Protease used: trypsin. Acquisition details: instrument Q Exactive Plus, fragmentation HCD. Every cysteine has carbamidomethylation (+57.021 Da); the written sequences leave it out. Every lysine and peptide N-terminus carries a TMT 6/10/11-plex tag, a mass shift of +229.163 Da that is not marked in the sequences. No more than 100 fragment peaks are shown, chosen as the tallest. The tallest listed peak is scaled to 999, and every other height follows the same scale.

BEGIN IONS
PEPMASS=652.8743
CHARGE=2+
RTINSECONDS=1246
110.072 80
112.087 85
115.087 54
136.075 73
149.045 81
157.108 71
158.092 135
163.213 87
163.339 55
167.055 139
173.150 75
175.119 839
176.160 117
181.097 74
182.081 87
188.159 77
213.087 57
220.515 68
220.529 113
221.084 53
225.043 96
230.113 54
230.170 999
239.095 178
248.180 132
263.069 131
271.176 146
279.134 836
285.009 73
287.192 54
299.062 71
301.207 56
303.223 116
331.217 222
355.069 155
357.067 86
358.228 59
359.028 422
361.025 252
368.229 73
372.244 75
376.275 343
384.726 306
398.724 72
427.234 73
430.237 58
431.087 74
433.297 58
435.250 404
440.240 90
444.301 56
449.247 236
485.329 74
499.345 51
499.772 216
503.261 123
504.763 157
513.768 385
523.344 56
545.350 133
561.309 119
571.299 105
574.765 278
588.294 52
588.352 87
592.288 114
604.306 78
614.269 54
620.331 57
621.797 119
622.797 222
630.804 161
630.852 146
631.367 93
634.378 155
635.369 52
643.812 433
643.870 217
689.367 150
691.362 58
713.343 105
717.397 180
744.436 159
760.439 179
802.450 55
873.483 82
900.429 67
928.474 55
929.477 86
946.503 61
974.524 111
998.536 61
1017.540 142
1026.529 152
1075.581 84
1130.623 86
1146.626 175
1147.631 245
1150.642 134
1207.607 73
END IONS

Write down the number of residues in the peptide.
Peptide length = 10 residues.

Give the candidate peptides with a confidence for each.
TTEQIGSAIR, 99%

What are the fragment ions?
  112.087 imm(R-17)
  157.108 y1-18
  158.092 y1-17
  175.119 y1
  230.170 whole tag
  271.176 y2-17
  303.223 a1
  331.217 b1
  561.309 b3
  643.870 precursor-18^2+
  689.367 b4
  744.436 y7
  802.450 b5
  873.483 y8
  929.477 b7-17
  946.503 b7
  974.524 y9
  1017.540 b8
  1130.623 b9

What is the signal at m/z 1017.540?
m/z 1017.540 is labelled b8, which refers to the first 8 residues (TTEQIGSA), charge 1+.